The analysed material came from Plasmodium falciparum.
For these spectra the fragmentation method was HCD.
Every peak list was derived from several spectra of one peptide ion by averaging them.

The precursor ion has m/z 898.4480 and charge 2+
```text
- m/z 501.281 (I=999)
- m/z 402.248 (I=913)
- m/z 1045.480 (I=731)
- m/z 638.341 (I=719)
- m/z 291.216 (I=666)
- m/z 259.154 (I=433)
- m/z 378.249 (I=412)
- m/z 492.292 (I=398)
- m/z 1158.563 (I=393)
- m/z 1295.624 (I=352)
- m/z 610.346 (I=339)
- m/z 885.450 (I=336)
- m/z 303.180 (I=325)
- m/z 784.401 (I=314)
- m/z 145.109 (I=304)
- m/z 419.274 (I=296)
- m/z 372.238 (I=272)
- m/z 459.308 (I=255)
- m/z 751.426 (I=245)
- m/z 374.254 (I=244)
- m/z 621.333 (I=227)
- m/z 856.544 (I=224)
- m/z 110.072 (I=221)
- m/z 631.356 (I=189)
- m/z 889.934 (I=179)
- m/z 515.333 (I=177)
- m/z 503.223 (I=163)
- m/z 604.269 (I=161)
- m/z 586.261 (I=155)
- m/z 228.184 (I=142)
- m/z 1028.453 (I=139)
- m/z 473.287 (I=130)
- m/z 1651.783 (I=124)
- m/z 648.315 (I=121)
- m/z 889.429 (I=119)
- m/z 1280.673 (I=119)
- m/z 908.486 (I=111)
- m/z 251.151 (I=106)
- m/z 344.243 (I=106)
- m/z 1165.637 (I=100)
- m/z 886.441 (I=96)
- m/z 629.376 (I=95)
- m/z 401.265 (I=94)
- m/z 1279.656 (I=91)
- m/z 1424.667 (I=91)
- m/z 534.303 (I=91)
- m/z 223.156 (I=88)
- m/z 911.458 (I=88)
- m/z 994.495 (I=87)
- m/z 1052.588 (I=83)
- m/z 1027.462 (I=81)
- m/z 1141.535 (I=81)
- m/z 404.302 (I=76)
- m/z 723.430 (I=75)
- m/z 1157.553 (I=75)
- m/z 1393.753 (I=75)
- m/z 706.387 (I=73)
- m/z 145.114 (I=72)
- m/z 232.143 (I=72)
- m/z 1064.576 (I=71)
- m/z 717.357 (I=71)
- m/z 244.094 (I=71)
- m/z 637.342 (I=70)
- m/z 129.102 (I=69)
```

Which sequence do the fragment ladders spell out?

The precursor ion (m/z 898.4480, charge 2+) has a neutral mass of 1794.881 Da.

The y ladder begins at 19.018 (water plus a proton) and is read from the C-terminus:
y1 291.216: +272.198 = K(+144.10)
y2 378.249: +87.033 = S
y3 492.292: +114.043 = N
y4 621.333: +129.041 = E
y5 784.401: +163.068 = Y
y6 885.450: +101.049 = T
y ion 1045.480: +160.030 = possibly C + G (order not shown)
y ion 1158.563: +113.083 = L/I
y ion 1295.624: +137.061 = H
y ion 1424.667: +129.043 = E
From the last y ion up to MH+: 371.22 = possibly A + R, or L/I + N, or Q + V, after taking off the terminal +144.10 (order not shown)

Reading from the N-terminal end, the b series starts at a proton (1.007):
b1 259.154: +258.147 = N with the terminal +144.10
b2 372.238: +113.084 = L/I
b3 501.281: +129.043 = E
b4 638.341: +137.060 = H
b5 751.426: +113.085 = L/I
b ion 911.458: +160.032 = possibly C + G (order not shown)

Combined: (itraq4)-NLEHL[160.032]TYENSK(itraq4). These steps give only the mass of each gap. Each L may be isoleucine.

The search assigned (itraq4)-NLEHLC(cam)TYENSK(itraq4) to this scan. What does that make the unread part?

160.032 = C(cam) (calculated 160.031)
Whole peptide: calculated 1794.881 Da, measured 1794.881.

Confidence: very strong
Annotated peaks:
110.072  imm(H)
145.109  tag ion
223.156  int. HL-CO
244.094  int. EN
251.151  int. HL
259.154  b1
291.216  y1
344.243  a2
372.238  b2
378.249  y2
473.287  a3
492.292  y3
501.281  b3
610.346  a4
621.333  y4
638.341  b4
648.315  y9^2
723.430  a5
751.426  b5
784.401  y5
885.450  y6
886.441  y6 13C
889.934  precursor-NH3^2
911.458  b6
994.495  b7-H2O
1027.462  y7-H2O
1028.453  y7-NH3
1045.480  y7
1141.535  y8-NH3
1157.553  b8-H2O
1158.563  y8
1295.624  y9
1424.667  y10